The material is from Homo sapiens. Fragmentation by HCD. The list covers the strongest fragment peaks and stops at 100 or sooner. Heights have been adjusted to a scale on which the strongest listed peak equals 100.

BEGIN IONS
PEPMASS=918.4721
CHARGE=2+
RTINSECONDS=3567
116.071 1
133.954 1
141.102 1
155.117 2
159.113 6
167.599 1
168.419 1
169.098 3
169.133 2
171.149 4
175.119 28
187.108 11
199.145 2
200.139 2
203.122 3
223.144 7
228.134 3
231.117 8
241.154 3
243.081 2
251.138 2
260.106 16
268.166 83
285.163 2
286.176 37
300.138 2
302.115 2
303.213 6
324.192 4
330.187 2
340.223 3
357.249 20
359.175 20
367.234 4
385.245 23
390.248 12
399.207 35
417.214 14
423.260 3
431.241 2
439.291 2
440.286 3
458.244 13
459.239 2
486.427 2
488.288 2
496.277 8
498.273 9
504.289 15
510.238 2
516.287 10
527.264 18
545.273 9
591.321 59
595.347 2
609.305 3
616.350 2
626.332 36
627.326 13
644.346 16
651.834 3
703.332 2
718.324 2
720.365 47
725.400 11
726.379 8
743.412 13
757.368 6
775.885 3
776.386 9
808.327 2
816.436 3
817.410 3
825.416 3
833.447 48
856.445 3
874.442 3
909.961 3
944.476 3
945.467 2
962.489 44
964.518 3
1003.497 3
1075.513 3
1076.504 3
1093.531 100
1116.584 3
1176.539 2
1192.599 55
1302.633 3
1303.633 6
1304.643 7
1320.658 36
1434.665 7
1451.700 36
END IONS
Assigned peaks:
a2	159.113
b2-H2O	169.098
int(VV-CO)	171.149
y1	175.119
b2	187.108
int(VV)	199.145
int(QV-CO)	200.139
int(VM-CO)	203.122
int(QV)	228.134
int(VM)	231.117
int(MQ)	260.106
b3-H2O	268.166
b3	286.176
y2	303.213
int(VVM)	330.187
a4	357.249
int(VMQ)	359.175
b4-H2O	367.234
b4	385.245
y3	390.248
int(SVVM)	417.214
int(VVMQ)	458.244
a5	488.288
b5-H2O	498.273
y4	504.289
b5	516.287
y5	591.321
a6	616.350
b6-H2O	626.332
b6	644.346
y6-NH3	703.332
y6	720.365
b7-H2O	725.400
b7-NH3	726.379
b7	743.412
y13^2+	775.885
y14^2+	825.416
y7	833.447
b8-H2O	856.445
prec-NH3^2+	909.961
y8-H2O	944.476
y8-NH3	945.467
y8	962.489
b9	1003.497
y9-H2O	1075.513
y9-NH3	1076.504
y9	1093.531
b10	1116.584
y10	1192.599
y11-NH3	1303.633
y11-NH3 isotope	1304.643
y11	1320.658
y12-NH3	1434.665
y12	1451.700
Match: VSVVMQVMELESNSKR - 99%
Mods: none
Mass error: +0.8 ppm
Intensity explained: 84%
Source protein: Angiopoietin-related protein 7 (ANGPTL7, O43827)
Location: 75-90